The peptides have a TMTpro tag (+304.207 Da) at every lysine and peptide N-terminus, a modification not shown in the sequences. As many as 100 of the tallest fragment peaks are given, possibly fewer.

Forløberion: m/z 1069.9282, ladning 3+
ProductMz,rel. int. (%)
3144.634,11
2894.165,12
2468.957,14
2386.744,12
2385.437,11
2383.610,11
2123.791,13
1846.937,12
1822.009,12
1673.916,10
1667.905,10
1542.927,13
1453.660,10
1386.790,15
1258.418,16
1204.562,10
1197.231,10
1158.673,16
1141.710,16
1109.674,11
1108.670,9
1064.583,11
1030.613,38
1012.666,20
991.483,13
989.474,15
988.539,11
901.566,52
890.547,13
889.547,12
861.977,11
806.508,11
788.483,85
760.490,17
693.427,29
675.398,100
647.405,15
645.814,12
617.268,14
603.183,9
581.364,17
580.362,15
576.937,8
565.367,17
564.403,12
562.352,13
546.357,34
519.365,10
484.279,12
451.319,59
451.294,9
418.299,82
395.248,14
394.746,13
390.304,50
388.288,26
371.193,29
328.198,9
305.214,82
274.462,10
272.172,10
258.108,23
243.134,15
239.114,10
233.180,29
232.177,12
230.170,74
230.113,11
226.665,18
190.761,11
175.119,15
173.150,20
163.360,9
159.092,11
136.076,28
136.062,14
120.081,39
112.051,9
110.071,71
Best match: IQEIIEQLDVTTSEYEKEK
Chance of being right: 99%
Next best: none found
Modifications: only the fixed ones | Formula: C124[13C]21H238N26[15N]6O47 | Calculated monoisotopic mass: 3206.7744 Da | Error: -3.6 ppm | Share of listed intensity explained: 47% | Cleavages seen: 13 of 18 | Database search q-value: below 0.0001 | Protein match: 60 kDa heat shock protein, mitochondrial (HSPD1, P10809) | Observed mass: 3206.763 Da | Order taken from the database: L8-D9, T11-Y15
Assigned peaks: immonium Y (136.076); cleaved tag (305.214); internal QEI (371.193); a1 (390.304); b1 (418.299); y1 (451.319); internal QEII (484.279); b2 (546.357); y2-H2O (562.352); y2 (580.362); a3 (647.405); b3 (675.398); a4 (760.490); b4 (788.483); y9++ (861.977); b5 (901.566); y3 (1012.666); b6 (1030.613); y4 (1141.710); b7 (1158.673); b9 (1386.790); y10 (1822.009)

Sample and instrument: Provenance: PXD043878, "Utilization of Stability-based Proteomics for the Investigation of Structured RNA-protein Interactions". The sample originates from Homo sapiens. Sample details: strain: LNCaP; material: nuclear lysate. Digestion of the proteins employed trypsin. Fragmentation: HCD; instrument: Orbitrap Exploris 480.